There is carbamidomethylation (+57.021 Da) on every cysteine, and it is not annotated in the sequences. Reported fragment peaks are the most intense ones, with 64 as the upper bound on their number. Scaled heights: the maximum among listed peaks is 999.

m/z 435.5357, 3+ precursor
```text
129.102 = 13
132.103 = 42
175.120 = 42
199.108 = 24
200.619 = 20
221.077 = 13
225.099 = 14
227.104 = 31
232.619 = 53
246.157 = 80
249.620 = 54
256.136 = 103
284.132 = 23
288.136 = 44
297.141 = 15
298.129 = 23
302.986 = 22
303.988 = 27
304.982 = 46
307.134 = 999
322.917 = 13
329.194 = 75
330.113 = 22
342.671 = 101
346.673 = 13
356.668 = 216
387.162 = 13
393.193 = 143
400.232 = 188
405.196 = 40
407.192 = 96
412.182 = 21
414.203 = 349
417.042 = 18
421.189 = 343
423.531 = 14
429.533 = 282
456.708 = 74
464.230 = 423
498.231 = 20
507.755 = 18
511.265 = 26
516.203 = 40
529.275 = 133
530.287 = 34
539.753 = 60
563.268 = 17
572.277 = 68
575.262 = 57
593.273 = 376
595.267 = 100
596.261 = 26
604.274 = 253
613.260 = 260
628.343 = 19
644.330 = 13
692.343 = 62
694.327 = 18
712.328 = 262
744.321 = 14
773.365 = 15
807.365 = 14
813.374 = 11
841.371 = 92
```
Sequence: PERDDVEAM(ox)AR
Posterior probability: 99%
Modified residues: oxidation on M9; Elemental formula: C51H85N17O21S; Calculated monoisotopic mass: 1303.5827 Da; Precursor mass error: +2.0 ppm; Explained intensity: 87%; Protein: Protein SCO2 homolog, mitochondrial (SCO2, O43819); Organism: Homo sapiens; Residues the ladder does not order: R3-D4
Annotated peaks:
175.120 y1
199.108 a2
200.619 y4-64(2+)
227.104 b2
232.619 y4(2+)
246.157 y2
249.620 b4(2+)
288.136 y5-18(2+)
297.141 y5(2+)
298.129 b5-18(2+)
307.134 b5(2+)
329.194 y3-64
346.673 y6(2+)
356.668 b6(2+)
387.162 RDD internal
393.193 y3
400.232 y4-64
412.182 b7-18(2+)
414.203 prec-64(3+)
421.189 b7(2+)
429.533 prec-18(3+)
456.708 b8(2+)
464.230 y4
498.231 b4
507.755 y9-64(2+)
516.203 ERDD internal
529.275 y5-64
539.753 y9(2+)
572.277 y10-64(2+)
575.262 y5-18
593.273 y5
595.267 y10-18(2+)
604.274 y10(2+)
613.260 b5
628.343 y6-64
692.343 y6
712.328 b6
807.365 y7
813.374 a7
841.371 b7

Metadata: Source species: Homo sapiens. The peptide ions were fragmented by HCD.